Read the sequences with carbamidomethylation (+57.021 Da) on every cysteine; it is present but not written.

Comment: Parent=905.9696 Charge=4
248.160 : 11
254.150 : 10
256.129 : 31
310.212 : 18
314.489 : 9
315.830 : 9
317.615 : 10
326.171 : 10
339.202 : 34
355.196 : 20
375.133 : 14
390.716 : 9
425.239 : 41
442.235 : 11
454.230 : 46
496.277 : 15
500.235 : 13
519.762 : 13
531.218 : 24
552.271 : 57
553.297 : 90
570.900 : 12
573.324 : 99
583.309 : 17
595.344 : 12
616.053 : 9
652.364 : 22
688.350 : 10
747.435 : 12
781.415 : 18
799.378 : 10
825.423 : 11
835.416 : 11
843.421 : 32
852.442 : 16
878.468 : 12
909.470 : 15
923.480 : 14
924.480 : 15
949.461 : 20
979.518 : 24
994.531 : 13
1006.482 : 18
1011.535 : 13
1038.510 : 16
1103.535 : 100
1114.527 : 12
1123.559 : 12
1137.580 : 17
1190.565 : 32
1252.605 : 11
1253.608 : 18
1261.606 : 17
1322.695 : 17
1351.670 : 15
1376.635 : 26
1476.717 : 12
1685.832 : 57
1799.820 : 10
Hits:
- VDPAAVVEAAAEEVLVTATVPLVDASPGNFDPEVTK (prob. 99%)
Formula: C161H258N38O56
Theoretical neutral mass: 3619.8509 Da
Mass error: -0.4 ppm
Explained intensity: 72%
Source protein: Ribosome binding protein 1b (LOC115581698, A0A671V3Q8)
Organism: Sparus aurata
Order not shown by the fragments: V1-A5, A11-E12, L15-V20, P21-V23, P32-V34, T35-K36
Identified fragments:
* 248.160 = y2
* 256.129 = internal ASP
* 310.212 = internal VPL
* 326.171 = internal PEV
* 339.202 = internal PAAV
* 425.239 = internal PLVD
* 454.230 = b5
* 496.277 = internal PLVDA
* 531.218 = internal PGNFD
* 552.271 = y10++
* 553.297 = b6
* 573.324 = y5
* 583.309 = internal PLVDAS
* 652.364 = b7
* 688.350 = y6
* 781.415 = b8
* 835.416 = y7
* 843.421 = y16++
* 852.442 = b9
* 923.480 = b10
* 924.480 = b10 13C
* 949.461 = y8
* 1006.482 = y9
* 1103.535 = y10
* 1123.559 = b12
* 1190.565 = y11
* 1252.605 = b13
* 1261.606 = y12
* 1351.670 = b14
* 1376.635 = y13
* 1685.832 = y16

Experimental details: Sample species: Sparus aurata. Protease used: trypsin. Instrument for these spectra: Q Exactive.